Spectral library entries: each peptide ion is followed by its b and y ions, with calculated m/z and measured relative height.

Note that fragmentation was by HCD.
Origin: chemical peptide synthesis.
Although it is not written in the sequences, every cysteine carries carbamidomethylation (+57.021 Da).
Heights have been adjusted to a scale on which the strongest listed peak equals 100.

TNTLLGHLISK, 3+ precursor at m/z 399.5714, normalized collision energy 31
147.113:31.9[y1]  216.098:69.6[b2]  230.660:1.3[y4(2+)]  234.145:78.7[y2]  299.190:33.4[y5(2+)]  317.146:8.8[b3]  327.700:48.1[y6(2+)]  347.229:36.9[y3]  384.242:60.1[y7(2+)]  440.784:15.0[y8(2+)]
460.313:44.6[y4]  491.308:5.8[y9(2+)]  548.330:1.2[y10(2+)]  597.372:22.7[y5]  654.393:100.0[y6]  767.477:78.9[y7]  880.561:9.8[y8]

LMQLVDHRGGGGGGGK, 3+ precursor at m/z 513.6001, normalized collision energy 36
131.081:0.9[y3(2+)]  147.113:21.6[y1]  204.134:11.3[y2]  245.132:9.0[b2]  261.156:4.8[y3]  318.177:4.0[y4]  351.686:1.6[y9(2+)]  373.190:13.7[b3]  375.199:3.9[y5]  420.215:100.0[y10(2+)]
432.220:2.0[y6]  477.729:18.3[y11(2+)]  489.242:3.5[y7]  527.263:30.6[y12(2+)]  546.263:13.8[y8]  583.805:40.7[y13(2+)]  639.822:22.4[b13(2+)]  647.834:12.6[y14(2+)]  702.364:8.1[y9]  713.354:14.7[y15(2+)]
839.423:32.8[y10]  954.450:17.4[y11]  1053.518:9.0[y12]  1166.603:4.5[y13]

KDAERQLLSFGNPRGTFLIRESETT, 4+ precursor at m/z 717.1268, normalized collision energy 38
120.066:19.8[y1]  221.113:7.4[y2]  244.129:4.4[b2]  364.688:3.1[b6(2+)]  421.230:7.6[b7(2+)]  477.772:5.0[b8(2+)]  598.812:3.1[y10(2+)]  722.332:3.6[y6]  753.899:8.7[y13(2+)]  808.099:6.5[y21(3+)]
835.416:7.5[y7]  835.442:7.5[b15(2+)]  839.431:25.8[y15(2+)]  841.453:6.4[b7]  874.793:31.2[y23(3+)]  882.465:6.1[b23(3+)]  912.966:17.0[y16(2+)]  913.135:100.0[y24(3+)]  948.500:7.2[y8]  956.482:42.0[y17(2+)]
1013.024:20.2[y18(2+)]  1133.595:4.1[y20(2+)]  1253.637:6.1[y11]

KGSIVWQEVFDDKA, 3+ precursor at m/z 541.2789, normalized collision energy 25
186.124:1.1[b2]  218.150:6.2[y2]  273.156:1.0[b3]  298.140:14.8[y5(2+)]  333.177:15.4[y3]  336.197:18.6[b6(2+)]  347.674:11.4[y6(2+)]  386.240:16.3[b4]  400.227:18.9[b7(2+)]  412.195:1.4[y7(2+)]
448.204:25.0[y4]  464.748:29.6[b8(2+)]  476.225:5.6[y8(2+)]  485.308:71.3[b5]  514.282:5.0[b9(2+)]  569.264:7.4[y9(2+)]  587.816:0.5[b10(2+)]  595.272:100.0[y5]  618.798:0.7[y10(2+)]  671.388:33.1[b6]
694.341:39.5[y6]  766.891:0.4[b13(2+)]  799.446:20.8[b7]  823.383:39.2[y7]  928.489:42.7[b8]  951.442:5.9[y8]  1027.557:6.9[b9]  1137.521:0.8[y9]